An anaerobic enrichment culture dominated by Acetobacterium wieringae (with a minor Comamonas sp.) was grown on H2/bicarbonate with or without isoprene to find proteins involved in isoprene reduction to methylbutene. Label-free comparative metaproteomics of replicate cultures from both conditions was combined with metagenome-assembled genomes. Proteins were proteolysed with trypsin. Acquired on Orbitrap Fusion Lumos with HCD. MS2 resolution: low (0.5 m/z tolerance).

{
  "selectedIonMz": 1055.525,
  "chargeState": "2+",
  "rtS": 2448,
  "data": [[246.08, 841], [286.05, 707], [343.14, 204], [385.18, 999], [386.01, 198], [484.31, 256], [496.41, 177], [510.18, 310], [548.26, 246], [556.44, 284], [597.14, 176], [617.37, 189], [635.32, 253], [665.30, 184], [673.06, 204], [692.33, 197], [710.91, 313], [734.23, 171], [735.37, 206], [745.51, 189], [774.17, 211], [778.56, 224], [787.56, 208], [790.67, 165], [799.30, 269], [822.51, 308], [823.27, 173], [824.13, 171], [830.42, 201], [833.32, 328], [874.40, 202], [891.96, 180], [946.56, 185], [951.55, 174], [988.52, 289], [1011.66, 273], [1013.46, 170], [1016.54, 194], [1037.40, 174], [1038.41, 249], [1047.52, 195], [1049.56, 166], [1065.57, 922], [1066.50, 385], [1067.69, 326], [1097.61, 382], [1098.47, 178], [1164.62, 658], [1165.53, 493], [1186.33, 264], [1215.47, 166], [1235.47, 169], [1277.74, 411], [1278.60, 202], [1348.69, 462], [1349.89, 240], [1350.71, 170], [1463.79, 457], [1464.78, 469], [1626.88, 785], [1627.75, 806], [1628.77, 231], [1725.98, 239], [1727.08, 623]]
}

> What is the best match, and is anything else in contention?
ADVVVYDALVNESFLNDAR (high, 99%)

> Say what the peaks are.
246.08: y2
735.37: y6
822.51: y7
951.55: y8
1065.57: y9
1164.62: y10
1277.74: y11
1348.69: y12
1463.79: y13
1626.88: y14
1725.98: y15
286.05: b3
385.18: b4
484.31: b5
833.32: b8
946.56: b9
343.14: y3-H2O
386.01: b4 M+1
1066.50: y9 M+1
1165.53: y10 M+1
1278.60: y11 M+1
1464.78: y13 M+1
1627.75: y14 M+1

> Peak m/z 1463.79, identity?
m/z: 1463.79 | Ion: y13 | Description: the last 13 residues (DALVNESFLNDAR), charge 1+

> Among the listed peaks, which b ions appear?
b3, b4, b5, b8 and b9.